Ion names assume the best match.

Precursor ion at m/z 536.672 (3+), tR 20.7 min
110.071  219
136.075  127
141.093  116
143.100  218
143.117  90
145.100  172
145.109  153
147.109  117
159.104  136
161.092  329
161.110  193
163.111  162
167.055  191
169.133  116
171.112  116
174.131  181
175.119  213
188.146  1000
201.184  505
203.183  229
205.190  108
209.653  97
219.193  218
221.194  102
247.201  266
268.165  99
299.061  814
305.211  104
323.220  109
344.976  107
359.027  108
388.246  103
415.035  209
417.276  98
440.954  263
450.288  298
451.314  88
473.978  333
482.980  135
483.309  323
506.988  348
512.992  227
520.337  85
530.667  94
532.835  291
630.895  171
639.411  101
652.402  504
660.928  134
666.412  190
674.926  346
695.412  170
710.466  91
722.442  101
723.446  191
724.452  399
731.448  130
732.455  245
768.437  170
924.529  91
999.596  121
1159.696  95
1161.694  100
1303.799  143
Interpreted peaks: 161.092: y_2 +AA; 639.411: b_6^2+; 674.926: b_7^2+ +A; 724.452: b_8^2+ +V; 532.835: b_4-17^2+; 630.895: b_6-17^2+; 666.412: b_7-17^2+; 530.667: prec-18^3+; 305.211: whole tag
Candidate: (+304.21)-TSK(+304.21)RPVAVAA
Match confidence: good, 90%
PTMs: an iTRAQ 8-plex tag on the N-terminus and an iTRAQ 8-plex tag on K3
Calculated mass: 1606.9980 Da
Explained intensity: 15%
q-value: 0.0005
Order taken from the database: T1-V6

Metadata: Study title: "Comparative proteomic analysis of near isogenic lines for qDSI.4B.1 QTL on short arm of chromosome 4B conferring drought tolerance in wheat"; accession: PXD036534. The sample under study is from Triticum aestivum. Conditions of this sample: strain: near-isogenic line pair qDSI.4B.1-8; material: flag leaf; time: 7 days after anthesis; fraction: 8. The digestion used trypsin. The data come from Q Exactive HF.